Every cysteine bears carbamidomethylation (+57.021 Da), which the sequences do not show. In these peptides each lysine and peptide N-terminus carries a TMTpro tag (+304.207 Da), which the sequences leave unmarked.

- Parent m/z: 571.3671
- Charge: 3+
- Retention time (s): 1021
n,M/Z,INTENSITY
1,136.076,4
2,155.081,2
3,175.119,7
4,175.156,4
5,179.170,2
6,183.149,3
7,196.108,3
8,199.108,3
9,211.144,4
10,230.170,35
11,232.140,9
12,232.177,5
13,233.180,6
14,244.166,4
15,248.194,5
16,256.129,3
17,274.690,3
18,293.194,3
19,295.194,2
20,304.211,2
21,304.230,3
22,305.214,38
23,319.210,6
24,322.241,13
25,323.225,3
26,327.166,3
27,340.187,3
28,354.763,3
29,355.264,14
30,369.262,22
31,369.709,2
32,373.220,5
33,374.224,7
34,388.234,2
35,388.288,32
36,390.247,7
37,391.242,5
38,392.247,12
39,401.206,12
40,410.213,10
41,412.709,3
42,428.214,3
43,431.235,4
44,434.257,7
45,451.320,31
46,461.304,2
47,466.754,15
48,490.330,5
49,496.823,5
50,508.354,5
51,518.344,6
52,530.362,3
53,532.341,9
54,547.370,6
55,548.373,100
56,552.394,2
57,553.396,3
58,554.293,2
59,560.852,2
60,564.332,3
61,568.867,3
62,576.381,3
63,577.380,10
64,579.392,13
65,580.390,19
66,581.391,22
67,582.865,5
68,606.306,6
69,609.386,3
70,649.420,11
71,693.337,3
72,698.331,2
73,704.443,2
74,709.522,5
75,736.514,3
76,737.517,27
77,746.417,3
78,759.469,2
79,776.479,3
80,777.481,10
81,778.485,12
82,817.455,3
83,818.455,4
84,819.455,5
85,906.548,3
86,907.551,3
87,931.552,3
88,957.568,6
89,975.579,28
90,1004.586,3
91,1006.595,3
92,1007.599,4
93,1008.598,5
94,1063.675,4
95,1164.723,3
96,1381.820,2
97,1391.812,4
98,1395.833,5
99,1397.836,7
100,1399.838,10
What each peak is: 256.129: int(PTG) | 274.690: y2^2+ | 305.214: tag ion | 327.166: int(PTGA) | 369.262: b1^2+ | 428.214: int(PTGAT) | 451.320: y1 | 496.823: b4^2+ | 530.362: y2-H2O | 532.341: b5^2+ | 548.373: y2 | 582.865: b6^2+ | 649.420: y3 | 709.522: a1 | 737.517: b1 | 759.469: y5-H2O | 777.481: y5 | 957.568: y7-H2O | 975.579: y7 | 1063.675: b5 | 1164.723: b6
Candidate peptides: {"KPTGATPK": "confident"}
PTMs: only the fixed ones
Explained intensity: 40%
Bond coverage: 6 of 7
From protein: Histone H1.5 (H1-5, D3ZBN0)
Location: 129-136
Residues the ladder does not order: P2-T3

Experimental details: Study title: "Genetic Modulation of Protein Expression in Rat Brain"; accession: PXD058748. The material is from Rattus norvegicus. The sample: material: whole brain. Enzyme used for proteolysis: trypsin. Mass spectrometer: Orbitrap Fusion. Fragmentation method: HCD.